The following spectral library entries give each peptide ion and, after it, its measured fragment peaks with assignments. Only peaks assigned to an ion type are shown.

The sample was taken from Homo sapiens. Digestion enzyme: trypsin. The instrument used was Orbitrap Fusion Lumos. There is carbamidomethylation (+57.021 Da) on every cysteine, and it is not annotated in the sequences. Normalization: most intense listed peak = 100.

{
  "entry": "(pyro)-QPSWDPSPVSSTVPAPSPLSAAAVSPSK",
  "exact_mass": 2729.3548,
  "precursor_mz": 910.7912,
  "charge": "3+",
  "mz": [159.091, 169.096, 185.092, 209.092, 246.124, 266.149, 274.118, 284.160, 296.124, 302.114, 331.196, 381.213, 389.144, 418.230, 454.210, 464.191, 468.246, 482.204, 514.289, 517.297, 553.297, 597.230, 606.333, 659.378, 690.377, 690.880, 730.413, 781.314, 817.438, 1027.576, 1211.660, 1282.688, 1361.741, 1379.749],
  "rel": [15, 8, 7, 8, 13, 5, 17, 10, 5, 7, 8, 17, 25, 14, 24, 10, 8, 12, 10, 6, 10, 27, 24, 5, 7, 12, 5, 13, 15, 21, 39, 5, 5, 100],
  "annotation": ["W immonium", "int(PA)", "int(PS)", "b_2", "int(SW-CO)", "int(PAP)", "int(SW)", "int(SPV)", "b_3", "int(WD)", "y_3", "int(PSPV)", "int(SWD)", "y_4", "a_4", "b_4-H2O", "int(PSPVS)", "b_4", "y_11^2", "y_5", "int(PSPLSA)", "b_5", "y_13^2", "y_7", "y_15^2", "y_15^2 13C", "y_8", "b_7", "y_9", "y_11", "y_13", "y_14", "y_15-H2O", "y_15"]
}
Posterior probability: 99%